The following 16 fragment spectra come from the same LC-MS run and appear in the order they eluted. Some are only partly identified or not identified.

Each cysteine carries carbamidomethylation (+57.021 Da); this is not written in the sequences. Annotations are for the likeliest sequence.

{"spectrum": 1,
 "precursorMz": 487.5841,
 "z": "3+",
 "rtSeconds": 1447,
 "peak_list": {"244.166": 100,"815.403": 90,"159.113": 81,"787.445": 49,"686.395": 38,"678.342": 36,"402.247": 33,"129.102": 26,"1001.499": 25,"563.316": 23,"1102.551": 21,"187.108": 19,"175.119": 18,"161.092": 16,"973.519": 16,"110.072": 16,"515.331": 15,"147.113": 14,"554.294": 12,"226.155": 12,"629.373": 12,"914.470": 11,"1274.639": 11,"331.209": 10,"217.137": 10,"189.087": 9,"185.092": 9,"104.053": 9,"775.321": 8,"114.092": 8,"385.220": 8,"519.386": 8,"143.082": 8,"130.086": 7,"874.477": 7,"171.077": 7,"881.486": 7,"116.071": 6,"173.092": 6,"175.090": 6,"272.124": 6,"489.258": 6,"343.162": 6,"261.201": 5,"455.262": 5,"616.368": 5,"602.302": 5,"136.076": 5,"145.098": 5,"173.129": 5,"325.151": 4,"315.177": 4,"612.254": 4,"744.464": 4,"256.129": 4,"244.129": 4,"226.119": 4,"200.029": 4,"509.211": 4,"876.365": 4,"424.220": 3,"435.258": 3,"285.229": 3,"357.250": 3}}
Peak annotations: 110.072 -> immonium H | 159.113 -> a_2 | 175.119 -> y_1 | 187.108 -> b_2 | 563.316 -> y_5 | 602.302 -> y_11++ | 678.342 -> y_6 | 815.403 -> y_7 | 914.470 -> y_8 | 1001.499 -> y_9 | 1102.551 -> y_10 | 1274.639 -> y_12
Leading candidate: SVATTSVHDSSTLR
ID confidence: 0.99
Not ruled out: n/a

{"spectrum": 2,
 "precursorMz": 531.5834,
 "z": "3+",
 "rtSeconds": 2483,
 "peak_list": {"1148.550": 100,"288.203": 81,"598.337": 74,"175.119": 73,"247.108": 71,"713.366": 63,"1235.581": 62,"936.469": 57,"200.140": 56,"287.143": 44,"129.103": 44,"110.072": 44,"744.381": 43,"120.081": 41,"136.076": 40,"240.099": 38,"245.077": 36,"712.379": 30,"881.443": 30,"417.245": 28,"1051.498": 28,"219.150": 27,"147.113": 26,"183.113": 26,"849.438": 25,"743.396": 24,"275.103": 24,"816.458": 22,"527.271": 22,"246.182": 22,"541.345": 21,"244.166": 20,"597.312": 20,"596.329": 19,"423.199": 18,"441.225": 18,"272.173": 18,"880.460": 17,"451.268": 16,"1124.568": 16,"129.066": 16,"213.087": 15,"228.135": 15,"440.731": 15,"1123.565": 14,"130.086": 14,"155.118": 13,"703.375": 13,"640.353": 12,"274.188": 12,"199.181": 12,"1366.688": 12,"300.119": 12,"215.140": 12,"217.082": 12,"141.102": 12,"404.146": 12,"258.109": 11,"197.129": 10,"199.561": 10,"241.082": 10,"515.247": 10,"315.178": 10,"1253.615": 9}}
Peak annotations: 110.072 -> immonium H | 120.081 -> immonium F | 136.076 -> immonium Y | 175.119 -> y_1 | 288.203 -> y_2 | 300.119 -> internal SPD | 451.268 -> y_3 | 598.337 -> y_4 | 712.379 -> y_5 | 849.438 -> y_6 | 936.469 -> y_7 | 1051.498 -> y_8 | 1148.550 -> y_9 | 1235.581 -> y_10
Leading candidate: IN[+0.9840]ESPDSHNFYLR
ID confidence: 0.50
Not ruled out: INESPDSHNFYLR via the M+1 peak - 0.10

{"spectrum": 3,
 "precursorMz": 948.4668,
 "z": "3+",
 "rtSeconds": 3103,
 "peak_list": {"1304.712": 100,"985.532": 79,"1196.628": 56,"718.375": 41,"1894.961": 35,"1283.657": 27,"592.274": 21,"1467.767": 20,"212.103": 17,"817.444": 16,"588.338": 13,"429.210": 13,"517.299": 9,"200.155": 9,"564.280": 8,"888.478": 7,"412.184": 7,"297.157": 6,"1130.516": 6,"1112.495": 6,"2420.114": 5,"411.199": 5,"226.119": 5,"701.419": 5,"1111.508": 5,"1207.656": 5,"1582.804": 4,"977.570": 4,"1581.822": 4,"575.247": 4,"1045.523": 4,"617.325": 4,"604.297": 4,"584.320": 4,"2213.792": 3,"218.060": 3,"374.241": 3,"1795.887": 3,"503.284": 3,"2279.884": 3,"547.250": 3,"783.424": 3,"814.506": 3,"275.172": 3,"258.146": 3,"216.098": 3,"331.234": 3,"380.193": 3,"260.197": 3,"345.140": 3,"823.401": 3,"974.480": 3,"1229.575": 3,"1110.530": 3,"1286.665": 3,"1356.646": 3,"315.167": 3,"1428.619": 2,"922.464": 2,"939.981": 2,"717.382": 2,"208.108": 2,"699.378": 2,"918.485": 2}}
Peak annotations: 216.098 -> internal TGG | 258.146 -> y_2-NH3 | 275.172 -> y_2 | 297.157 -> internal VTN-H2O | 315.167 -> internal VTN | 345.140 -> internal TNE | 374.241 -> y_3 | 380.193 -> internal PNPA | 503.284 -> y_4 | 617.325 -> y_5 | 718.375 -> y_6 | 817.444 -> y_7 | 888.478 -> y_8 | 985.532 -> y_9 | 1111.508 -> b_12-H2O | 1112.495 -> b_12-NH3 | 1196.628 -> y_11 | 1283.657 -> y_12 | 1428.619 -> b_15-NH3
Leading candidate: IGENDTGLNTGGVGCISPNPAVTNEVQK via the M+2 peak
ID confidence: 0.75
Not ruled out: IGENDTGLN[+0.9840]TGGVGCISPNPAVTNEVQK via the M+1 peak - 0.05; IGEN[+0.9840]DTGLNTGGVGCISPNPAVTNEVQK via the M+1 peak - 0.05

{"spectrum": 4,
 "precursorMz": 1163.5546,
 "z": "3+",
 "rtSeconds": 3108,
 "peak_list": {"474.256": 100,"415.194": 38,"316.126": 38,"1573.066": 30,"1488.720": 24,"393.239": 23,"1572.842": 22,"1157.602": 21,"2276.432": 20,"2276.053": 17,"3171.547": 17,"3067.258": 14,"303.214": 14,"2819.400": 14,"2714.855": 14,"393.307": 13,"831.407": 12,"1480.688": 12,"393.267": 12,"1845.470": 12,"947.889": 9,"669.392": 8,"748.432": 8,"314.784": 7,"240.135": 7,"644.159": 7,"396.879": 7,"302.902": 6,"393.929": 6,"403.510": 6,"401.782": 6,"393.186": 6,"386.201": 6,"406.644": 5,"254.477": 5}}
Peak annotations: 316.126 -> b_3 | 386.201 -> internal KEQ | 415.194 -> b_4 | 474.256 -> y_4 | 831.407 -> y_7 | 1157.602 -> y_10
Leading candidate: NSNVINETNHKEQFDIDSNEVNLDELPTEK via the M+3 peak
ID confidence: 0.50
Not ruled out: NSNVINETNHKEQFDIDSN[+0.9840]EVNLDELPTEK via the M+2 peak - 0.05

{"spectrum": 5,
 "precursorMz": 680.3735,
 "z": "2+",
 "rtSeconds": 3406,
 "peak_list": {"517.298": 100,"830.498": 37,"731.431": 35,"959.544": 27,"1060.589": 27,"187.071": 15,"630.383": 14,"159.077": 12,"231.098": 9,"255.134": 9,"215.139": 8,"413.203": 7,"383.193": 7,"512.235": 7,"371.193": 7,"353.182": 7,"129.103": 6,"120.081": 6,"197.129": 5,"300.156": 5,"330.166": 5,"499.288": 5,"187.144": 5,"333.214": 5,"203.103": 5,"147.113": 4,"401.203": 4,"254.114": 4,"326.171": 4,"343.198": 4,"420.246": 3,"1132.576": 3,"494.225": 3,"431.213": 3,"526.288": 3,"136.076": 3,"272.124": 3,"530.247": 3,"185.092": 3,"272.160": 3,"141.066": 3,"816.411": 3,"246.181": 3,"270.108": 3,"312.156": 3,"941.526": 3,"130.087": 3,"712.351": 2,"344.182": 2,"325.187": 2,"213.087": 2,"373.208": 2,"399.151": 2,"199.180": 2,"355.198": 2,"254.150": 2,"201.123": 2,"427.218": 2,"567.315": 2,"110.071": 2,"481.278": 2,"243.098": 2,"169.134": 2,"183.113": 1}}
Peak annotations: 129.103 -> y_1-H2O | 130.087 -> y_1-NH3 | 147.113 -> y_1 | 159.077 -> a_2 | 183.113 -> internal VT-H2O | 185.092 -> internal PS | 187.071 -> b_2 | 187.144 -> internal LT-CO | 197.129 -> internal LT-H2O | 201.123 -> internal VT | 203.103 -> internal TE-CO | 213.087 -> internal TE-H2O | 215.139 -> internal LT | 231.098 -> internal TE | 246.181 -> y_2 | 254.114 -> internal PSS-H2O | 272.124 -> internal PSS | 272.160 -> a_3 | 300.156 -> b_3 | 312.156 -> internal TEV-H2O | 326.171 -> internal LTE-H2O | 330.166 -> internal TEV | 333.214 -> y_3 | 344.182 -> internal LTE | 371.193 -> internal PSSV | 373.208 -> a_4 | 383.193 -> b_4-H2O | 401.203 -> b_4 | 420.246 -> y_4 | 431.213 -> internal TEVT | 499.288 -> y_5-H2O | 512.235 -> b_5-H2O | 517.298 -> y_5 | 530.247 -> b_5 | 630.383 -> y_6 | 712.351 -> b_7-H2O | 731.431 -> y_7 | 830.498 -> y_8 | 941.526 -> y_9-H2O | 959.544 -> y_9 | 1060.589 -> y_10
Leading candidate: N[+0.9840]ALTEVTIPSSVK
ID confidence: 0.99
Not ruled out: n/a

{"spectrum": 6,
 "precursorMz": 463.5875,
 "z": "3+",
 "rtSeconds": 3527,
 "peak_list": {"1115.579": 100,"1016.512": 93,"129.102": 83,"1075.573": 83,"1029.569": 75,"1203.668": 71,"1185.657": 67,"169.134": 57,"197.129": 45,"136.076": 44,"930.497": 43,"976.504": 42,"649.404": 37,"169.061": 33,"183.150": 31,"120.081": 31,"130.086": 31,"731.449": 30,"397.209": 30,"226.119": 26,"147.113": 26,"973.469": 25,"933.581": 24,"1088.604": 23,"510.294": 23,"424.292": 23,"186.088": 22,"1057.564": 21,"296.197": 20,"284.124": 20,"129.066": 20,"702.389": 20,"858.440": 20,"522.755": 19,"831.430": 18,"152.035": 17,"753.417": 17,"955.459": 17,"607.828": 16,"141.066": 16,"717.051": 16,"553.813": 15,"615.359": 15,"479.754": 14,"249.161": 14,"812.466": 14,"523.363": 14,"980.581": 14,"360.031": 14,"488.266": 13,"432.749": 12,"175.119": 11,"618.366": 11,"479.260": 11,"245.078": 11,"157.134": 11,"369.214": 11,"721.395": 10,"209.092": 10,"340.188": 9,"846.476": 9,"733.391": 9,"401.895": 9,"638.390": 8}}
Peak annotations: 129.102 -> y_1-H2O | 130.086 -> y_1-NH3 | 147.113 -> y_1 | 169.061 -> b_2-NH3 | 186.088 -> b_2 | 369.214 -> internal PLSA | 401.895 -> y_11+++ | 488.266 -> y_9-H2O++ | 553.813 -> y_10++ | 955.459 -> b_9-H2O | 973.469 -> b_9 | 976.504 -> y_9-NH3 | 1088.604 -> y_10-H2O | 1185.657 -> y_11-H2O | 1203.668 -> y_11
Leading candidate: GQPIEIPLSAVVK, carrying a calcium ion in place of two protons (+37.947 Da) at an undetermined site
ID confidence: 0.35
Not ruled out: n/a

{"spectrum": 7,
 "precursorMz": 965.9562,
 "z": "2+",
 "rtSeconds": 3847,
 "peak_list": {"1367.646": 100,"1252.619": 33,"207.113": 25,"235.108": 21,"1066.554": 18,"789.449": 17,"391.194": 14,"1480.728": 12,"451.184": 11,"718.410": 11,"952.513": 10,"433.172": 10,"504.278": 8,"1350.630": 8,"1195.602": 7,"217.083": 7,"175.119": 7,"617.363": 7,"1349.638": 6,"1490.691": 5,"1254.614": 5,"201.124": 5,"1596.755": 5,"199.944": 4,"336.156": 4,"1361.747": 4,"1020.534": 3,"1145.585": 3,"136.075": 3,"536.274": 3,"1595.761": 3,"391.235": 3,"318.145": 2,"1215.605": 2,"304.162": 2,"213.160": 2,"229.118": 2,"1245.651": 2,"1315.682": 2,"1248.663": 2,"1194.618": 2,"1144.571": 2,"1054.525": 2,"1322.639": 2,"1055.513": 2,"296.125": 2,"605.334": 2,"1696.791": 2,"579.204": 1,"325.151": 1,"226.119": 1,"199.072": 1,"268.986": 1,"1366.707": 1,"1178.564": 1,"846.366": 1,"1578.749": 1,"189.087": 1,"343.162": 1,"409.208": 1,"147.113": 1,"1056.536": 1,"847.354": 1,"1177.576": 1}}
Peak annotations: 136.075 -> immonium Y | 175.119 -> y_1 | 189.087 -> internal TD-CO | 199.072 -> internal TD-H2O | 201.124 -> internal IS | 207.113 -> a_2 | 217.083 -> internal TD | 229.118 -> internal DI | 235.108 -> b_2 | 304.162 -> y_2 | 318.145 -> b_3-H2O | 336.156 -> b_3 | 391.194 -> y_3 | 433.172 -> b_4-H2O | 451.184 -> b_4 | 504.278 -> y_4 | 617.363 -> y_5 | 718.410 -> y_6 | 789.449 -> y_7 | 847.354 -> b_8-H2O | 952.513 -> y_8 | 1066.554 -> y_9 | 1177.576 -> y_10-H2O | 1178.564 -> y_10-NH3 | 1195.602 -> y_10 | 1252.619 -> y_11 | 1349.638 -> y_12-H2O | 1350.630 -> y_12-NH3 | 1367.646 -> y_12 | 1480.728 -> y_13 | 1595.761 -> y_14 | 1596.755 -> y_14 iso1 | 1696.791 -> y_15
Leading candidate: SFTDIN[+0.9840]GENYATLISER
ID confidence: 0.99
Not ruled out: n/a

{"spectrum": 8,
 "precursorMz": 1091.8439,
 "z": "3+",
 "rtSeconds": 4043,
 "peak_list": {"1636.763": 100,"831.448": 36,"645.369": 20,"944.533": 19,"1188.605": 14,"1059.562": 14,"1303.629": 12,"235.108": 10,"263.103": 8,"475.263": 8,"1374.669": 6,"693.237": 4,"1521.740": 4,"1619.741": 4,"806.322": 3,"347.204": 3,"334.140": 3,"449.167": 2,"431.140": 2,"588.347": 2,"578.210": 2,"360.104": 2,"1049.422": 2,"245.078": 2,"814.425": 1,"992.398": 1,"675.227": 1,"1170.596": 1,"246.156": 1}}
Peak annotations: none
Leading candidate: no confident match

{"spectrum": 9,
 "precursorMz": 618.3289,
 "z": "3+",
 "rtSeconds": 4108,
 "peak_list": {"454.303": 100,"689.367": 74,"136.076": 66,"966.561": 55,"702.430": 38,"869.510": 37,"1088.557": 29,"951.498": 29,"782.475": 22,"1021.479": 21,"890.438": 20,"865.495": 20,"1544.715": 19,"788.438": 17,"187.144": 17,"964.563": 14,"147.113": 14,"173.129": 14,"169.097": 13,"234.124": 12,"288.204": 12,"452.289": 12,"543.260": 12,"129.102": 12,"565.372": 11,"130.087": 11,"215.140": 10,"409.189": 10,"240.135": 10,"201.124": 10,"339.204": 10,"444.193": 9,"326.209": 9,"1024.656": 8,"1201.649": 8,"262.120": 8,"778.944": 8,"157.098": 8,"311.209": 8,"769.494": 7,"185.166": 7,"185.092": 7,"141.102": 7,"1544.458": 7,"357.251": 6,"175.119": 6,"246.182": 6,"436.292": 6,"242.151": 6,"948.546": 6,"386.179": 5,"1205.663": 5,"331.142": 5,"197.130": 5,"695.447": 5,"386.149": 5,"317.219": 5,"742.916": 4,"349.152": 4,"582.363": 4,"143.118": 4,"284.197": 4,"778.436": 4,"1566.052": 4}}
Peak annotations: 129.102 -> y_1-H2O | 130.087 -> y_1-NH3 | 136.076 -> immonium Y | 147.113 -> y_1 | 234.124 -> a_2 | 262.120 -> b_2 | 331.142 -> internal FNS-H2O | 339.204 -> internal IQP | 349.152 -> internal FNS | 357.251 -> y_3 | 409.189 -> b_3 | 436.292 -> y_4-H2O | 454.303 -> y_4 | 582.363 -> y_5 | 695.447 -> y_6 | 782.475 -> y_7 | 869.510 -> y_8 | 948.546 -> y_9-H2O | 966.561 -> y_9
Leading candidate: NFFNSLYPSSIQPPLK via the M+1 peak
ID confidence: 0.98
Not ruled out: n/a

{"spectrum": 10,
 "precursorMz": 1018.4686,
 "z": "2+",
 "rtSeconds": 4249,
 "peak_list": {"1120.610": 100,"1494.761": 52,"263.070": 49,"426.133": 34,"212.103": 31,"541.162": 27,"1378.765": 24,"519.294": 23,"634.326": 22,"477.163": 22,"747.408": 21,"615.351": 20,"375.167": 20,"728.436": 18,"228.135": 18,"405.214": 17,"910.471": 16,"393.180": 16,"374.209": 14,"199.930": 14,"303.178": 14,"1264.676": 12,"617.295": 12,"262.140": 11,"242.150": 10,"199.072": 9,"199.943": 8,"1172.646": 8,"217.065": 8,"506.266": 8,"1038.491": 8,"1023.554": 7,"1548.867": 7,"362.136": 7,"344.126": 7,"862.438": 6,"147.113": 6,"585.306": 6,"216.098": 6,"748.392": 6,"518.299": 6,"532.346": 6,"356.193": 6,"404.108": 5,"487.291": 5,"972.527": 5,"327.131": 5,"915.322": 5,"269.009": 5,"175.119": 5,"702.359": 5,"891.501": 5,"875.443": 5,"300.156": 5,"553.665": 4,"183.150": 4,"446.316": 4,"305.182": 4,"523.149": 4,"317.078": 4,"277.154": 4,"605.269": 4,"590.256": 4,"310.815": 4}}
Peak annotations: 147.113 -> y_1 | 199.072 -> b_2-CH4SO | 212.103 -> internal PN | 242.150 -> internal LQ | 262.140 -> y_2 | 263.070 -> b_2 | 277.154 -> internal IY | 327.131 -> internal DPN | 362.136 -> b_3-CH4SO | 374.209 -> internal YPI | 375.167 -> y_3-H2O | 393.180 -> y_3 | 405.214 -> internal YLQ | 426.133 -> b_3 | 477.163 -> b_4-CH4SO | 487.291 -> internal PIYL | 506.266 -> y_4 | 518.299 -> internal IYLQ | 523.149 -> b_4-H2O | 541.162 -> b_4 | 585.306 -> internal PNYPI | 615.351 -> internal PIYLQ | 617.295 -> y_5-NH3 | 634.326 -> y_5 | 728.436 -> internal PIYLQI | 747.408 -> y_6 | 910.471 -> y_7 | 915.322 -> b_7 | 1023.554 -> y_8 | 1120.610 -> y_9 | 1494.761 -> y_12
Leading candidate: M[+15.9949]DYDPNYPIYLQIMDK via the M+1 peak
ID confidence: 0.99
Not ruled out: n/a

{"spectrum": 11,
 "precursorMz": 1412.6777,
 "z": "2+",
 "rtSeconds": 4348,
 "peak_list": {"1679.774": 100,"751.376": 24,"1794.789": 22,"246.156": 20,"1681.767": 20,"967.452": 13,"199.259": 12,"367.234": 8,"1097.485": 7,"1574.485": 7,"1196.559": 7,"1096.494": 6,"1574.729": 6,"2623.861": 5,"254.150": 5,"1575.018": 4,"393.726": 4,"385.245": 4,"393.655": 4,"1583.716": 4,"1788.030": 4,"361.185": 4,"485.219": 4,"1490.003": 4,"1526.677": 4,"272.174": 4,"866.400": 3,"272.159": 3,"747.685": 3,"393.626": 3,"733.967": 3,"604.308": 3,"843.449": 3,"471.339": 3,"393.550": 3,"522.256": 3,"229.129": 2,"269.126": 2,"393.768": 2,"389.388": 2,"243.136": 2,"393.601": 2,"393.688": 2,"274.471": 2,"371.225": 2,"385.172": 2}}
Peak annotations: 229.129 -> y_2-NH3 | 243.136 -> internal LE | 246.156 -> y_2 | 254.150 -> b_3-H2O | 272.159 -> b_3 | 361.185 -> y_3 | 367.234 -> b_4-H2O | 385.245 -> b_4 | 485.219 -> internal PGGCI | 604.308 -> y_6 | 751.376 -> y_7 | 843.449 -> b_8 | 866.400 -> y_8 | 967.452 -> y_9 | 1096.494 -> y_10 | 1679.774 -> y_16 | 1794.789 -> y_17
Leading candidate: GITILEDTSVDPGGCIVETDFGSVDAR via the M+1 peak
ID confidence: 0.90
Not ruled out: n/a

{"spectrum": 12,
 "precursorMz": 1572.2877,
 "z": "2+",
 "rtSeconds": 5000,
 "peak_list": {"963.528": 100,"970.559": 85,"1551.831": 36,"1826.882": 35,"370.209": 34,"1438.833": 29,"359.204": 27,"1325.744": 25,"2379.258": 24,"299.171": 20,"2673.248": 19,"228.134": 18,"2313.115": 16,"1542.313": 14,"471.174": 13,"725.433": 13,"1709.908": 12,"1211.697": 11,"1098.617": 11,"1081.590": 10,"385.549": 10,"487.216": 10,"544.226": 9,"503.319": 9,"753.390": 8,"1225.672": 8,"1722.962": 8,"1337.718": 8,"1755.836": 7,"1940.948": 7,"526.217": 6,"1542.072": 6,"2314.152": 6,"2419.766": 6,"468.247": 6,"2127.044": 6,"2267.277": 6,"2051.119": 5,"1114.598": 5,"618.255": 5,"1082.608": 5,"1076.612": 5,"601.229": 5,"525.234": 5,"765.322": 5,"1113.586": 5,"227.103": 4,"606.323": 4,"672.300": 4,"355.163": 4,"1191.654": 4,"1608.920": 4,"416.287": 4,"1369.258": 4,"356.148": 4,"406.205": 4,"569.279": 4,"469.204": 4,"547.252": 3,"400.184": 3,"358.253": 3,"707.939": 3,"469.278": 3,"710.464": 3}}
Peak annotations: 228.134 -> b_2 | 299.171 -> b_3 | 370.209 -> b_4 | 406.205 -> y_4 | 469.278 -> b_5 | 547.252 -> internal PSSFQ | 606.323 -> y_6 | 753.390 -> y_7 | 963.528 -> y_9 | 1076.612 -> y_10 | 1337.718 -> y_12 | 1755.836 -> y_15 | 1826.882 -> y_16
Leading candidate: NIAAVPSSFQTSIACEEFNIPIFSLSSGR via the M+1 peak
ID confidence: 0.90
Not ruled out: n/a
Another precursor seems to contribute: SDVNAMFPETTDLNAVLNLQPQELSAVVK [z=2] - 416.287 -> y_4 | 487.216 -> b_5 | 503.319 -> y_5 | 618.255 -> b_6 | 765.322 -> b_7 | 970.559 -> y_9 | 1098.617 -> y_10 | 1211.697 -> y_11 | 1325.744 -> y_12 | 1438.833 -> y_13

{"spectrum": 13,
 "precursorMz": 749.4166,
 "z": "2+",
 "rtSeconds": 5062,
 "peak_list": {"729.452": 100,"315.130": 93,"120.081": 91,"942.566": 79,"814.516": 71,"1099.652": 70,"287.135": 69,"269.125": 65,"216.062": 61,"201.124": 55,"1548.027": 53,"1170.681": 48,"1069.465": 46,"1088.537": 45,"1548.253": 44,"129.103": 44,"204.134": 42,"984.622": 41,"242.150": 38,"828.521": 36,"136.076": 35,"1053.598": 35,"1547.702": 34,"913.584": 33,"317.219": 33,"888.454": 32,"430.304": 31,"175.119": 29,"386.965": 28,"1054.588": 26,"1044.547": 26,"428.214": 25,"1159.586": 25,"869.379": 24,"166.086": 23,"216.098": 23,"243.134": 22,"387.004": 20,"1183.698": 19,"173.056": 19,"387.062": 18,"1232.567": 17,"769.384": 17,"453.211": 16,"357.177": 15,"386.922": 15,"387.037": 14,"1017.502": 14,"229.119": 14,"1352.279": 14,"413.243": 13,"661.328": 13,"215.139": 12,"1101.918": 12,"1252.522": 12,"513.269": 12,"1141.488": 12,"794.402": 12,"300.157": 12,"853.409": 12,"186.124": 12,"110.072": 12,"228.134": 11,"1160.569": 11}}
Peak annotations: 129.103 -> y_1-H2O | 186.124 -> y_2-H2O | 204.134 -> y_2 | 216.062 -> b_2 | 287.135 -> a_3 | 300.157 -> internal GLE | 315.130 -> b_3 | 317.219 -> y_3 | 413.243 -> internal GLEL | 428.214 -> b_4 | 430.304 -> y_4 | 729.452 -> y_7 | 769.384 -> b_7 | 828.521 -> y_8 | 942.566 -> y_9 | 1053.598 -> y_10-NH3 | 1183.698 -> y_11
Leading candidate: [+43.0058]-DGVLQNVGLELLGK
ID confidence: 0.80
Not ruled out: n/a

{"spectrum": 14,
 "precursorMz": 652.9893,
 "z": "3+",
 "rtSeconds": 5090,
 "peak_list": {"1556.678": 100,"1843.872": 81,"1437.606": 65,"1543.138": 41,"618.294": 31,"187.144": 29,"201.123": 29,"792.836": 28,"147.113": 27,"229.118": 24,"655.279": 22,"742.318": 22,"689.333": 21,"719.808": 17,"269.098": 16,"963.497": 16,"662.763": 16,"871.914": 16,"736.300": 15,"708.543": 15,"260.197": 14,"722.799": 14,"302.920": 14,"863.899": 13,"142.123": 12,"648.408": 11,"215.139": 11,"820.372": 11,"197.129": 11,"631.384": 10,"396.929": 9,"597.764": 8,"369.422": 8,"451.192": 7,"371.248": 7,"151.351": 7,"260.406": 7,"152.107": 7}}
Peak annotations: 147.113 -> y_1 | 187.144 -> y_3++ | 197.129 -> b_2-H2O | 215.139 -> b_2 | 260.197 -> y_2 | 631.384 -> y_5-NH3 | 648.408 -> y_5 | 871.914 -> y_14++ | 1437.606 -> b_12 | 1843.872 -> y_15
Leading candidate: LTEEEAQELIDQFIIK plus a calcium ion in place of two protons (+37.947 Da), site not determined
ID confidence: 0.40
Not ruled out: n/a

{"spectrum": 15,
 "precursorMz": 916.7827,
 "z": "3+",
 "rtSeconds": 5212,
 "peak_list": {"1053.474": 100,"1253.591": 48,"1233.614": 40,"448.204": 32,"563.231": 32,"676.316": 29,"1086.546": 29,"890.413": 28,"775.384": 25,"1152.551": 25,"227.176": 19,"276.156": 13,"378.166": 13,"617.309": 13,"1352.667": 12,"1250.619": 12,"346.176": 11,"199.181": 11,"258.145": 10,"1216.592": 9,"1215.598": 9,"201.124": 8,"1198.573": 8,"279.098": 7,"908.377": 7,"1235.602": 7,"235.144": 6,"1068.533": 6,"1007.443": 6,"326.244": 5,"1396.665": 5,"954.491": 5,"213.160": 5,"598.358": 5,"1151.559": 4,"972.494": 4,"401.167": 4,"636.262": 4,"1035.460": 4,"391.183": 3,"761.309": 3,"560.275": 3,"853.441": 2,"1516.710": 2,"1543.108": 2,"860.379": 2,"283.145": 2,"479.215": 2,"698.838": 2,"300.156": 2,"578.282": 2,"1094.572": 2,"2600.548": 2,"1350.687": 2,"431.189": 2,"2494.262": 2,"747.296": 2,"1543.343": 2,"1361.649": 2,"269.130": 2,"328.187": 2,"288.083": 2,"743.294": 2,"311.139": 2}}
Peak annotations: 199.181 -> a_2 | 201.124 -> internal VT | 213.160 -> internal LV | 227.176 -> b_2 | 258.145 -> y_2-H2O | 276.156 -> y_2 | 279.098 -> internal YD | 283.145 -> internal FY-CO | 288.083 -> internal DGD | 311.139 -> internal FY | 326.244 -> b_3 | 328.187 -> internal DVL | 378.166 -> internal VYD | 391.183 -> y_3 | 401.167 -> internal LDGD | 448.204 -> y_4 | 479.215 -> internal TVYD | 563.231 -> y_5 | 598.358 -> b_6 | 676.316 -> y_6 | 775.384 -> y_7 | 853.441 -> b_9-H2O | 890.413 -> y_8 | 954.491 -> b_10-H2O | 972.494 -> b_10 | 1035.460 -> y_9-H2O | 1053.474 -> y_9 | 1068.533 -> b_11-H2O | 1086.546 -> b_11 | 1152.551 -> y_10 | 1215.598 -> b_12-H2O | 1216.592 -> b_12-NH3 | 1233.614 -> b_12 | 1253.591 -> y_11 | 1352.667 -> y_12 | 1396.665 -> b_13
Leading candidate: LLVGSQN[+0.9840]GTTNFYVTVYDVLDGDEK
ID confidence: 0.95
Not ruled out: n/a

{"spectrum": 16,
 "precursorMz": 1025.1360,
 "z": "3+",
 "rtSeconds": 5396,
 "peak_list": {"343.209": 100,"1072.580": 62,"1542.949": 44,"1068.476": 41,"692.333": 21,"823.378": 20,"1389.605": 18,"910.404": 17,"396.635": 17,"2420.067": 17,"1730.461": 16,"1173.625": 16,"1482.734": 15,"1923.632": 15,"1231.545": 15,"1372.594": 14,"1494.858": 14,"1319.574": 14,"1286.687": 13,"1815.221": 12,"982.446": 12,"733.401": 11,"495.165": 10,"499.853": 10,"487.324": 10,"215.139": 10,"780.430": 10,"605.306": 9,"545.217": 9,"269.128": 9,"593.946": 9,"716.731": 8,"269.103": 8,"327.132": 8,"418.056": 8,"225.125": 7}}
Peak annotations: 215.139 -> a_2 | 225.125 -> b_2-H2O | 327.132 -> internal YY | 343.209 -> y_3 | 605.306 -> y_5 | 692.333 -> y_6 | 823.378 -> y_7 | 910.404 -> y_8 | 1068.476 -> y_10 | 1231.545 -> y_11 | 1372.594 -> y_13-NH3 | 1389.605 -> y_13
Leading candidate: LESAYYDLEDIASNVASYSASMSFDPAR via the M+1 peak
ID confidence: 0.90
Not ruled out: n/a

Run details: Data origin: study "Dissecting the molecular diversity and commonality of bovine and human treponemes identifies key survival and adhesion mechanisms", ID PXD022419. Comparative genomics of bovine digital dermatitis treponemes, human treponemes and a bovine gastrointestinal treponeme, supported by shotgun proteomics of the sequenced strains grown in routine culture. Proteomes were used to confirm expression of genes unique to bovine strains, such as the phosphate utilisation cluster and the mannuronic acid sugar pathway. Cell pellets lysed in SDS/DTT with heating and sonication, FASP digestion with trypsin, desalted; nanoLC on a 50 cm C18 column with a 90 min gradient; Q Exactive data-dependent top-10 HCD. Conditions of this sample: organism: Treponema phagedenis; material: cell pellet. Protease used: trypsin. Recorded on Q Exactive.